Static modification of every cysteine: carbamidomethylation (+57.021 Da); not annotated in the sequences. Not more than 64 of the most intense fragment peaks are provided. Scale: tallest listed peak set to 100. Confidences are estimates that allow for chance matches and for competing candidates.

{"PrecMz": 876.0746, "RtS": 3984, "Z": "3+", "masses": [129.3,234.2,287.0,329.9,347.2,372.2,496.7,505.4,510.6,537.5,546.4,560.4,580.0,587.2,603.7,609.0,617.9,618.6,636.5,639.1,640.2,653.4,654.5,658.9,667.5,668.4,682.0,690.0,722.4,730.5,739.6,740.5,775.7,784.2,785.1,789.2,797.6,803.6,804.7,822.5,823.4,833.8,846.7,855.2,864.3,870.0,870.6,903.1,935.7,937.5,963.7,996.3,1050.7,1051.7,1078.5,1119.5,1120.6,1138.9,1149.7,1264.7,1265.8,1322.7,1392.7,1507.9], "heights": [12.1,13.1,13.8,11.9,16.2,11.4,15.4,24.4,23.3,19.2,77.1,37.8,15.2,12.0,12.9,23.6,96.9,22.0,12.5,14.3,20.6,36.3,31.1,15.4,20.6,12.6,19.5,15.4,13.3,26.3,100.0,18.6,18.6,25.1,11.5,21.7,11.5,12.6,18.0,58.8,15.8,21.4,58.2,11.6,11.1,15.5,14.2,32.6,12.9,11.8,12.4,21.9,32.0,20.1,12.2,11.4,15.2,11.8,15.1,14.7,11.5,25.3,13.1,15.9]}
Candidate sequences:
1. TGAGLHEHCGVDAGDVDIWMGTLSK: confident
Molecular formula: C111H172N32O38S2
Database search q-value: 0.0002
From protein: 8-amino-7-oxononanoate synthase (rkpG, A0A1S1P5A9)
Taxon: Methylorubrum extorquens
Neutral mass: 2625.202 Da
Order not shown by the fragments: T1-H6, E7-H8, G10-V11, G21-T22, S24-K25
Identified fragments:
234.2: y2
347.2: y3
505.4: y5
636.5: y6
822.5: y7
935.7: y8
1050.7: y9
1149.7: y10
1264.7: y11
1392.7: y13
1507.9: y14
537.5: b6
803.6: b8
963.7: b9
1119.5: b11
560.4: b11(2+)
617.9: b12(2+)
653.4: b13(2+)
682.0: b14(2+)
739.6: b15(2+)
789.2: b16(2+)
846.7: b17(2+)
903.1: b18(2+)
996.3: b19(2+)
129.3: y1-H2O
609.0: b12-H2O(2+)
730.5: b15-H2O(2+)
823.4: y7 isotope
1051.7: y9 isotope
1265.8: y11 isotope

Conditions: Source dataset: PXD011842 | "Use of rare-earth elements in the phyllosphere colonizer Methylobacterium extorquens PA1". Sample origin: Methylorubrum extorquens PA1. Sample details: strain: PA1; material: bacterial cells. Enzyme used for proteolysis: trypsin. Spectra from Orbitrap Fusion, fragmentation method HCD. MS2 resolution: low (0.5 m/z tolerance).